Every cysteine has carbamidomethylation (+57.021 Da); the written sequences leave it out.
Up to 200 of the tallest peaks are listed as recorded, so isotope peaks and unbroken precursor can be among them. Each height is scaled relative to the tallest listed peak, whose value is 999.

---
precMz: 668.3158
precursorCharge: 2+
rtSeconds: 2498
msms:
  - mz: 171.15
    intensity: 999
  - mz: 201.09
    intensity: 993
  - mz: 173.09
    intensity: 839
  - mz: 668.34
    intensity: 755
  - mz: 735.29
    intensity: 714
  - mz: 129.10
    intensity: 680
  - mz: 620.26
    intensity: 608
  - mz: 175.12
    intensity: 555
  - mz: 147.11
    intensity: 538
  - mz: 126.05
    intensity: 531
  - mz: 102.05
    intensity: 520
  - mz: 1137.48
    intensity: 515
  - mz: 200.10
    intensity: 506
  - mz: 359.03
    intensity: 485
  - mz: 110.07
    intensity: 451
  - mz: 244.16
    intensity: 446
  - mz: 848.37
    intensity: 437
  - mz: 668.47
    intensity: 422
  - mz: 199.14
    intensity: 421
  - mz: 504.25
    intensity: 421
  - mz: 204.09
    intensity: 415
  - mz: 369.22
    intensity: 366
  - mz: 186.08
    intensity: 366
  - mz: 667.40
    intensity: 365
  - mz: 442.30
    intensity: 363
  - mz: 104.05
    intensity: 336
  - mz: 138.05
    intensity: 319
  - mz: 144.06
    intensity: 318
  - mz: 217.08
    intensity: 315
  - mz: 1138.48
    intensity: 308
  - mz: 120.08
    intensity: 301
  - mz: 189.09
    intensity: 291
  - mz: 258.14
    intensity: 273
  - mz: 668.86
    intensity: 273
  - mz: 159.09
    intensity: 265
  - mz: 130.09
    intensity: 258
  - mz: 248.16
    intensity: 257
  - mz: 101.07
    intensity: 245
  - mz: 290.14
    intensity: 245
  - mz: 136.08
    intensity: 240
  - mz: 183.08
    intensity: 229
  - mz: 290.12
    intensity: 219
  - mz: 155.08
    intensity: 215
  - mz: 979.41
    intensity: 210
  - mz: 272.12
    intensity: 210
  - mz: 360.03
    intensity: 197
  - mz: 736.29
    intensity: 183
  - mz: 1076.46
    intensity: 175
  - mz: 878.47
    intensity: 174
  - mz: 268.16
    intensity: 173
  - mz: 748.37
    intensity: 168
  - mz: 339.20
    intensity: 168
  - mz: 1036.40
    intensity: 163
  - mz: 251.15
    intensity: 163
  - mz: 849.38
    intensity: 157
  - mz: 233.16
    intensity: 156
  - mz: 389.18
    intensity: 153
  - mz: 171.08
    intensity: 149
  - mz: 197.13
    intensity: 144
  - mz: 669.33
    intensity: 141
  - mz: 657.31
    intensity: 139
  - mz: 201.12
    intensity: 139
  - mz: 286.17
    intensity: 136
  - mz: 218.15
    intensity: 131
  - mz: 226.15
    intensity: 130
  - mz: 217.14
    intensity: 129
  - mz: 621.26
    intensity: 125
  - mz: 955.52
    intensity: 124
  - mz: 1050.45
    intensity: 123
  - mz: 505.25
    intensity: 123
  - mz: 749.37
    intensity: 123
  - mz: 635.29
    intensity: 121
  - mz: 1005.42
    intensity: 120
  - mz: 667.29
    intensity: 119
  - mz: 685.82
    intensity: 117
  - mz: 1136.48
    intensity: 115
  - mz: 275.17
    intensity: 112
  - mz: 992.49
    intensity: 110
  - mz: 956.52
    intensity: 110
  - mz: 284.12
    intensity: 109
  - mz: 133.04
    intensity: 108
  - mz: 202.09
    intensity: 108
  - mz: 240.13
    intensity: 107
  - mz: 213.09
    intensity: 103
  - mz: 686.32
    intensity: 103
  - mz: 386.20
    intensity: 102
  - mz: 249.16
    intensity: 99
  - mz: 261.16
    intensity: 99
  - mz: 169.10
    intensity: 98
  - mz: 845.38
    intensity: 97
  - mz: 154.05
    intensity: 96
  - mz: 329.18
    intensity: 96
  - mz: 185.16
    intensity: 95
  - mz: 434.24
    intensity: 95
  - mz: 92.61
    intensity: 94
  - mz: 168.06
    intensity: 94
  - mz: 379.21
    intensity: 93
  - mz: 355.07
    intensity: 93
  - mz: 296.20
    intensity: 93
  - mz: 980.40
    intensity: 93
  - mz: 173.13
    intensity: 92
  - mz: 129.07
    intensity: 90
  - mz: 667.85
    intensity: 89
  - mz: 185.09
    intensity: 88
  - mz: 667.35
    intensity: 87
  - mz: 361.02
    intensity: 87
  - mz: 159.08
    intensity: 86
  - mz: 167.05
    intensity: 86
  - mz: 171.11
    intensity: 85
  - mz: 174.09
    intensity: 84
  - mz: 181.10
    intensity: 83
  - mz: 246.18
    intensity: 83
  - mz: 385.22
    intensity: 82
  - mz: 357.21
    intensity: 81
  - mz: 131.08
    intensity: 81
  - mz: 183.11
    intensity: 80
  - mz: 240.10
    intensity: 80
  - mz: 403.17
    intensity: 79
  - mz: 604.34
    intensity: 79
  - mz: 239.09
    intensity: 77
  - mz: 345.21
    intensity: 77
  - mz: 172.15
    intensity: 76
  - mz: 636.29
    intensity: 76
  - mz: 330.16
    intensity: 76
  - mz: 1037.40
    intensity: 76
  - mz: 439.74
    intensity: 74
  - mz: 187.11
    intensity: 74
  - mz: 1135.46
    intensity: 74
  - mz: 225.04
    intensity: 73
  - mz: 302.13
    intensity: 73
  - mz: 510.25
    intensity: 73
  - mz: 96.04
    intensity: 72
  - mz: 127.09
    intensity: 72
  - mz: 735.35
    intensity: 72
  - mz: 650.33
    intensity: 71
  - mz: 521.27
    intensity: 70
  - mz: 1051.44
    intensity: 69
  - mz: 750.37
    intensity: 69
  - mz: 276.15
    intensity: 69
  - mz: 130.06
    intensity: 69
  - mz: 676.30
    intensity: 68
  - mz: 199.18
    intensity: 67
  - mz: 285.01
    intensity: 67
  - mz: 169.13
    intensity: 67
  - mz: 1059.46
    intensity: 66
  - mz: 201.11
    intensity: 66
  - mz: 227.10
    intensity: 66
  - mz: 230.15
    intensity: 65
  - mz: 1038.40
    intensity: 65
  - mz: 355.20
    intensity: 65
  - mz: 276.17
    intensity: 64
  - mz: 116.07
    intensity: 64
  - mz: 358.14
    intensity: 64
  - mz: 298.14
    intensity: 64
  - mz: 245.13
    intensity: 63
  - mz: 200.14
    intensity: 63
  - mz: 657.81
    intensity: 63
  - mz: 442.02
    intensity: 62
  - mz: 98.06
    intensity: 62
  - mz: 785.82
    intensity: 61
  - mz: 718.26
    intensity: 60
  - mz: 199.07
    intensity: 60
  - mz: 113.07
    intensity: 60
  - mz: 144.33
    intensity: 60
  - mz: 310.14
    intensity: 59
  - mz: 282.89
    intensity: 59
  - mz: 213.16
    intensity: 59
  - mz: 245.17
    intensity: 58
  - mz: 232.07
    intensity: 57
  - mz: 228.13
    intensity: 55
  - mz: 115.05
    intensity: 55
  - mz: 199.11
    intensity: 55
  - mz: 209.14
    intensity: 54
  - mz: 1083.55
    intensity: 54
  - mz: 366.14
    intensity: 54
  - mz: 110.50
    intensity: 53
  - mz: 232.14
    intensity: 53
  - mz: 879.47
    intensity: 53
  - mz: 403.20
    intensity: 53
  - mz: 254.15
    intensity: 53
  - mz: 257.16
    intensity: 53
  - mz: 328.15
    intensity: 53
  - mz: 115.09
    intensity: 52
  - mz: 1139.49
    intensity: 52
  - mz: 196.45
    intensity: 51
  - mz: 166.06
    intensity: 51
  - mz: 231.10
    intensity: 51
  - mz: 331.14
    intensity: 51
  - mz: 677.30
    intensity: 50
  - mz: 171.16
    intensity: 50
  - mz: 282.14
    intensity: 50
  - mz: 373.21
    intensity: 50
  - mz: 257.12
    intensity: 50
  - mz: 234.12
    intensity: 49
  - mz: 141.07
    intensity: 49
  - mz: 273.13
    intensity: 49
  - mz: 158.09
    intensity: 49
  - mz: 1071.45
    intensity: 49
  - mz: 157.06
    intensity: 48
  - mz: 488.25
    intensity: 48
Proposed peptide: VVSAMINSEDDR
Assignment confidence: near certain, 99%
Competing matches: -
Modifications: none
Elemental formula: C53H90N16O22S
Calculated monoisotopic mass: 1334.6136 Da
Precursor mass error: +2.6 ppm
Intensity explained: 23%
Cleavages seen: 7 of 11
Protein match: protein-glutamine gamma-glutamyltransferase (tgm5l, A0A671WSA8)
Assigned peaks: 102.05 is imm E; 104.05 is imm M; 158.09 is y(1)-NH3; 171.15 is a(2); 172.15 is a(2) M+1; 175.12 is y(1); 199.14 is b(2); 240.13 is internal VSA-H2O; 258.14 is internal VSA; 268.16 is b(3)-H2O; 286.17 is b(3); 290.12 is internal SAM; 290.14 is y(2); 339.20 is b(4)-H2O; 357.21 is b(4); 389.18 is internal VSAM; 403.20 is internal SAMI; 488.25 is b(5); 718.26 is y(6)-NH3; 735.29 is y(6); 736.29 is y(6) M+1; 848.37 is y(7); 849.38 is y(7) M+1; 979.41 is y(8); 980.40 is y(8) M+1; 1050.45 is y(9); 1137.48 is y(10); 1138.48 is y(10) M+1; 1139.49 is y(10) M+2

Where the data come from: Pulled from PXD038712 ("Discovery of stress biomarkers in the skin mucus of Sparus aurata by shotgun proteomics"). Source species: Sparus aurata. Conditions of this sample: material: skin mucus; treatment: hypoxia. Proteolytic enzyme: trypsin. The experiment used Q Exactive as its mass spectrometer.